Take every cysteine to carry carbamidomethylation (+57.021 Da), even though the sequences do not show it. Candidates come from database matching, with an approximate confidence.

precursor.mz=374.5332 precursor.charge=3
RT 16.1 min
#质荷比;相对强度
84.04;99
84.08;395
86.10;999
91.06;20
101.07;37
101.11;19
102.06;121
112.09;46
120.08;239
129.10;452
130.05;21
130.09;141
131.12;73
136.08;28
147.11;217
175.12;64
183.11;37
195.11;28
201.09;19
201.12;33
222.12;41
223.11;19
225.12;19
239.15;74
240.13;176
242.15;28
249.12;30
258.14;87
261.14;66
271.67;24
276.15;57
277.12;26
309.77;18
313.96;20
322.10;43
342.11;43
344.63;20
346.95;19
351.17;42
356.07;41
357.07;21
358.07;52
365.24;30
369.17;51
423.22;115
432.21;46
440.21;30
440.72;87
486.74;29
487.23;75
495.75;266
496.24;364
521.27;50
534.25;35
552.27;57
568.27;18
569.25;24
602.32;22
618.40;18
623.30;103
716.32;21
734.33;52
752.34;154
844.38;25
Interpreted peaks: 147.11 = y1 +K | 276.15 = y2 +E | 423.22 = y3 +F | 552.27 = y4 +E | 623.30 = y5 +A | 752.34 = y6 +E | 440.72 = y7²⁺ +K | 242.15 = b2 +LQ | 129.10 = y1-H2O | 130.09 = y1-NH3 | 258.14 = y2-H2O | 534.25 = y4-H2O | 734.33 = y6-H2O | 432.21 = y7-NH3²⁺ | 495.75 = y8-H2O²⁺ | 496.24 = y8-NH3²⁺ | 225.12 = b2-NH3 | 201.09 = EA internal | 249.12 = EF-CO internal | 277.12 = EF internal | 84.04 = Imm-E-H2O | 84.08 = Imm-K-NH3 | 86.10 = Imm-L/I | 101.07 = Imm-Q | 101.11 = Imm-K | 102.06 = Imm-E | 120.08 = Imm-F
Best match: LQKEAEFEK
ID confidence: very high
Close rivals: none
Molecular formula: C50H80N12O17; Precursor error: +1.2 ppm; Protein: HMG box transcription factor BBX (BBX, Q8WY36); Residues: 350-358; Species: Homo sapiens

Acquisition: The analysed material came from Homo sapiens. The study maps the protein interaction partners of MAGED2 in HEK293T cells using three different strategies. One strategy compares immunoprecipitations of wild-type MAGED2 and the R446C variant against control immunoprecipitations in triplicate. Sample details: strain: HEK293T; material: cells. Digestion: trypsin. Note that fragmentation was by HCD.